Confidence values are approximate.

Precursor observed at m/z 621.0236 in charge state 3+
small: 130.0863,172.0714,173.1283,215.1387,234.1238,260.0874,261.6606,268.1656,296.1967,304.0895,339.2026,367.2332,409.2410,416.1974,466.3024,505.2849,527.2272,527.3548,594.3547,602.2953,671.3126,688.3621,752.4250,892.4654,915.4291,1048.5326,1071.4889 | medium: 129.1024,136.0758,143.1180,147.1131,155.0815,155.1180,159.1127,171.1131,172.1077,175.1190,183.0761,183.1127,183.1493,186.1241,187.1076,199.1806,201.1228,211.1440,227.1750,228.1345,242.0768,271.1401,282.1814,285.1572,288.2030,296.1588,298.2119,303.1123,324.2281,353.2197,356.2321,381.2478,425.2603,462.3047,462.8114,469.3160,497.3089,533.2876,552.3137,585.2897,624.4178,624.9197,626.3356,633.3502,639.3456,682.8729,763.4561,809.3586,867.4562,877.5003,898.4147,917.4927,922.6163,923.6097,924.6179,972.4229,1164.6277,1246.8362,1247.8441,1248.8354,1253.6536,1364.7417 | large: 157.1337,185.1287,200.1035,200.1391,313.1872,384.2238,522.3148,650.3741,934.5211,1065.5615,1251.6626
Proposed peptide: IAQAIISVMGNLQPHLR (99%)
Modified residues: none
Elemental formula: C82H141N25O22S
Precursor error: +4.6 ppm
Explained intensity: 66%
Observed mass: 1860.049 Da
Matched peaks: 157.1337 a2, 159.1127 SV-CO internal, 172.0714 GN internal, 172.1077 AQ-CO internal, 173.1283 IS-CO internal, 175.1190 y1, 183.1127 IS-H2O internal, 185.1287 b2, 187.1076 SV internal, 199.1806 II-CO internal, 200.1035 AQ internal, 200.1391 NL-CO internal, 201.1228 IS internal, 227.1750 II internal, 228.1345 NL internal, 261.6606 y4(2+), 271.1401 AQA internal, 285.1572 GNL internal, 288.2030 y2, 296.1588 b3-NH3, 298.2119 AII internal, 303.1123 MGN internal, 313.1872 b3, 339.2026 LQP internal, 356.2321 a4, 384.2238 b4, 416.1974 MGNL internal, 425.2603 y3, 469.3160 a5, 497.3089 b5, 505.2849 y4-NH3, 522.3148 y4, 533.2876 y9(2+), 626.3356 y11(2+), 633.3502 y5-NH3, 650.3741 y5, 682.8729 y12(2+), 763.4561 y6, 877.5003 y7, 917.4927 y8-NH3, 934.5211 y8, 1048.5326 y9-NH3, 1065.5615 y9, 1164.6277 y10, 1251.6626 y11, 1364.7417 y12

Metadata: The sample analysed here came from Maribacter sp. MAR_2009_72. Experimental condition: strain: MAR_2009_72 (DSM 29384); material: cells; medium: HaHa_100V with 0.3 g/L casamino acids; treatment: galactose; dose: 2 g/L; time: harvest at OD600 0.25. Enzymatic digestion was performed using trypsin. Acquisition details: instrument Q Exactive HF, fragmentation HCD.